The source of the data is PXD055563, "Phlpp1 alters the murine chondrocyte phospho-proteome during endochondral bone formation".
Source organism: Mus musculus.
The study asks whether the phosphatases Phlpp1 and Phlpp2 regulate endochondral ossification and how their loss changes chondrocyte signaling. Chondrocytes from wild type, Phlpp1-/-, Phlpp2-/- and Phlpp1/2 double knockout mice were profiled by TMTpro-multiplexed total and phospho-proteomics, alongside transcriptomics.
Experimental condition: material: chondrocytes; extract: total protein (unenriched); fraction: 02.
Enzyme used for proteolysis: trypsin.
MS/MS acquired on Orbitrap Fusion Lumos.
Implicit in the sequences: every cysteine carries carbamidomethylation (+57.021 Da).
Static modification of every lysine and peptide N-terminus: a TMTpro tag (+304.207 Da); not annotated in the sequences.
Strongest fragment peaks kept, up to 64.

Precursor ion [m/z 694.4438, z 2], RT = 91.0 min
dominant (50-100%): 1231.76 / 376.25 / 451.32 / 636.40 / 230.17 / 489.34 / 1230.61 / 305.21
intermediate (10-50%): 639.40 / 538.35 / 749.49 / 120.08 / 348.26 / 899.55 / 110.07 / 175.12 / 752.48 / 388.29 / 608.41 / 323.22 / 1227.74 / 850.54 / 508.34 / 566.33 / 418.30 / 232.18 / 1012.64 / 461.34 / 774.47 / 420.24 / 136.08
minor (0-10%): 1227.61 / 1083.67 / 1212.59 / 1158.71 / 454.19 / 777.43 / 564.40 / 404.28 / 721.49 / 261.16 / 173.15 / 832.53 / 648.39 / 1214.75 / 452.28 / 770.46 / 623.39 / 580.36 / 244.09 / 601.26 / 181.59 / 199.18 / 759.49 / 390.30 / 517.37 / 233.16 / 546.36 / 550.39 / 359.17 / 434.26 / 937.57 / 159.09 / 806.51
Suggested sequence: ALFLTSK
Reliability: near certain
Elemental formula: C53[13C]14H112N10[15N]4O16
Calculated monoisotopic mass: 1386.8732 Da
Precursor error: -0.1 ppm
Explained intensity: 53%
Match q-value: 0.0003
Order not shown by the fragments: none
Ion assignments: 451.32 (y1), 538.35 (y2), 639.40 (y3), 752.48 (y4), 899.55 (y5), 1012.64 (y6), 376.25 (b1), 489.34 (b2), 636.40 (b3), 749.49 (b4), 850.54 (b5), 937.57 (b6), 832.53 (b5-18), 348.26 (a1), 461.34 (a2), 608.41 (a3), 721.49 (a4), 233.16 (internal LF-28), 261.16 (internal LF), 120.08 (imm F), 305.21 (tag ion)